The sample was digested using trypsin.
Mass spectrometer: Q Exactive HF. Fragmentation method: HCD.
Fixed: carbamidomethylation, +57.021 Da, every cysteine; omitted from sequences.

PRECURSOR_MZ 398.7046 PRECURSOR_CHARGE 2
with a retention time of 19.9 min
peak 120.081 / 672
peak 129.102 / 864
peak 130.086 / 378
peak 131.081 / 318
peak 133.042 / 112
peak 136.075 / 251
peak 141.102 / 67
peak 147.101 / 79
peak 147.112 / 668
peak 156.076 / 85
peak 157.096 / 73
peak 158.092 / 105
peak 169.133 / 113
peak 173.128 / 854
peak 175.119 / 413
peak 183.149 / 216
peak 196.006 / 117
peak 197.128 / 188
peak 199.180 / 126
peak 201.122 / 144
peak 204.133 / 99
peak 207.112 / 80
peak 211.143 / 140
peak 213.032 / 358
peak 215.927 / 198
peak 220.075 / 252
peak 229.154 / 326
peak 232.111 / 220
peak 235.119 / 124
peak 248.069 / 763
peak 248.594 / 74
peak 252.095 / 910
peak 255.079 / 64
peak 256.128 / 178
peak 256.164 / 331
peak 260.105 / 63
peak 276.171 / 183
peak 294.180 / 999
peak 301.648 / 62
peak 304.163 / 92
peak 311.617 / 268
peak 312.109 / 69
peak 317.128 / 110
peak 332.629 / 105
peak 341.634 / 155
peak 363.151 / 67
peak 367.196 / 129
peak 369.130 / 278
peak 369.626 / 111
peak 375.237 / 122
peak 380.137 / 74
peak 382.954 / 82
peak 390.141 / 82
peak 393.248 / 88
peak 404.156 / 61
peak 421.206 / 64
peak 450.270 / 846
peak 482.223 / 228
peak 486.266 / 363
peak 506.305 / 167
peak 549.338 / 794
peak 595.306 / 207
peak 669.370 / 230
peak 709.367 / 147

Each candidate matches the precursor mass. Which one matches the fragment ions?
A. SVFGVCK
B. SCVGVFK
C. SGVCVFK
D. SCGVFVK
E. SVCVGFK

Candidate B. Series b and y, matched ions: 2 for A, 8 for B, 5 for C, 6 for D and 4 for E.

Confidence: almost certain
Fragment annotation:
120.081  imm F
129.102  y1-H2O
130.086  y1-NH3
133.042  imm C(cam)
147.112  y1
220.075  a2
248.069  b2
256.164  int VGV
276.171  y2-H2O
294.180  y2
304.163  int GVF
317.128  int CVG
375.237  y3-H2O
393.248  y3
404.156  b4
450.270  y4
549.338  y5
709.367  y6